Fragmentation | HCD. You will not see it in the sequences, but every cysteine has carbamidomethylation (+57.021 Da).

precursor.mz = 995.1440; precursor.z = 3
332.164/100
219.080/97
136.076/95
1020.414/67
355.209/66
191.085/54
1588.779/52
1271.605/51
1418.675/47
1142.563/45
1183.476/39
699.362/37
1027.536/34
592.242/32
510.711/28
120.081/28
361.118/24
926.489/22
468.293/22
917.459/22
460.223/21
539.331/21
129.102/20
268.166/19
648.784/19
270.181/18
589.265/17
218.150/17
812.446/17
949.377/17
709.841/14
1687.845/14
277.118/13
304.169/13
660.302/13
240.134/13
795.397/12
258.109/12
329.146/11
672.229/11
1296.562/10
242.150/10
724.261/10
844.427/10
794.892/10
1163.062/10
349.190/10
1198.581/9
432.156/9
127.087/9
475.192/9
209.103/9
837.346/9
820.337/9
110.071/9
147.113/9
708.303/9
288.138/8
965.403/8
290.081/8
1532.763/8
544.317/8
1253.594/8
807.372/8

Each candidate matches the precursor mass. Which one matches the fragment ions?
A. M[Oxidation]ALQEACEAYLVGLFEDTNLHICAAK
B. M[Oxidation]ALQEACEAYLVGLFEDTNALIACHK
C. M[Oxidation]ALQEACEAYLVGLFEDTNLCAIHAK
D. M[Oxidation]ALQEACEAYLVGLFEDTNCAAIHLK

(C)
Number of matched b and y ions: 24 for A, 22 for B, 27 for C and 22 for D.

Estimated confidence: 99%
Peak labels:
332.164	b3
219.080	b2
136.076	imm(Y)
1020.414	b9
355.209	y3
191.085	a2
1588.779	y14
1271.605	y11
1418.675	y12
1142.563	y10
1183.476	b10
699.362	y6
1027.536	y9
120.081	imm(F)
361.118	internal EAC
926.489	y8
468.293	y4
460.223	b4
539.331	y5
129.102	y1-H2O
268.166	b3-CH4SO
270.181	internal LVG
589.265	b5
218.150	y2
812.446	y7
949.377	b8
709.841	y12²⁺
1687.845	y15
277.118	internal FE
304.169	a3
660.302	b6
795.397	y14²⁺ isotope
258.109	internal QE
329.146	internal QEA
1296.562	b11
242.150	internal LQ
844.427	y15²⁺
794.892	y14²⁺
432.156	internal ACEA
209.103	internal HA
820.337	b7
110.071	imm(H)
147.113	y1
290.081	internal CE
1253.594	y11-H2O